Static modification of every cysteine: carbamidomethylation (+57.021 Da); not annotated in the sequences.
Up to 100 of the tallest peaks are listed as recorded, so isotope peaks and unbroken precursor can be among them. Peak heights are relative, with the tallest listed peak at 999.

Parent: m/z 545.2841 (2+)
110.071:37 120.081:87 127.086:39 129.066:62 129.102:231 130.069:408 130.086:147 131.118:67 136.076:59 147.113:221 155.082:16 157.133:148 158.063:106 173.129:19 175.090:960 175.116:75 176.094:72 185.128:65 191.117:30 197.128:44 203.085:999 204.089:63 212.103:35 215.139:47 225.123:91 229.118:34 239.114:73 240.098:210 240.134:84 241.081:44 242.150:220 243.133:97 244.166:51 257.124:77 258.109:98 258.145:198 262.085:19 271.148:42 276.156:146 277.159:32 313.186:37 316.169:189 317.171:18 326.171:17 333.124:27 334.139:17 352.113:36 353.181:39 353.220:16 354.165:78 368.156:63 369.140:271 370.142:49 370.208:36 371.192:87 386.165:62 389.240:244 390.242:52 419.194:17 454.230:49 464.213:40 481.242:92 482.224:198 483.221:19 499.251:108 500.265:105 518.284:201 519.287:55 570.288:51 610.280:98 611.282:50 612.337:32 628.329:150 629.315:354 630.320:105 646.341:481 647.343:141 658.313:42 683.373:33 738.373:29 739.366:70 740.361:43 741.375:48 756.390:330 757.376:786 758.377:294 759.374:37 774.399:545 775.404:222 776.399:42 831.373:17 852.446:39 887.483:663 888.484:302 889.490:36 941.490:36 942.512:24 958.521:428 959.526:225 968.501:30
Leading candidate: MAIQQELEK [near certain, 99%]
Modifications: none
Theoretical neutral mass: 1088.5536 Da
Mass error: +0.0 ppm
Protein match: STAM-binding protein (STAMBP, O95630)
Taxon: Homo sapiens
Fragment annotation: 129.102 y1-H2O+ | 130.086 y1-NH3+ | 147.113 y1+ | 157.133 int(AI-CO) | 175.090 a2+ | 176.094 a2+ 13C | 185.128 int(AI) | 203.085 b2+ | 204.089 b2+ 13C | 215.139 int(EL-CO) | 225.123 int(EL-H2O) | 240.098 int(QE-H2O) | 242.150 int(IQ) | 243.133 int(EL) | 257.124 int(QQ) | 258.109 int(QE) | 258.145 y2-H2O+ | 276.156 y2+ | 277.159 y2+ 13C | 313.186 int(AIQ) | 316.169 b3+ | 317.171 b3+ 13C | 353.181 int(QEL-H2O) | 368.156 int(QQE-H2O) | 370.208 int(IQQ) | 371.192 int(QEL) | 386.165 int(QQE) | 389.240 y3+ | 390.242 y3+ 13C | 499.251 int(IQQE) | 518.284 y4+ | 519.287 y4+ 13C | 628.329 y5-H2O+ | 629.315 y5-NH3+ | 630.320 y5-NH3+ 13C | 646.341 y5+ | 647.343 y5+ 13C | 756.390 y6-H2O+ | 757.376 y6-NH3+ | 758.377 y6-NH3+ 13C | 759.374 y6-NH3+ 13C2 | 774.399 y6+ | 775.404 y6+ 13C | 887.483 y7+ | 888.484 y7+ 13C | 889.490 y7+ 13C2 | 941.490 y8-NH3+ | 958.521 y8+ | 959.526 y8+ 13C

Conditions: The sample originates from Homo sapiens. Fragmentation was carried out by HCD.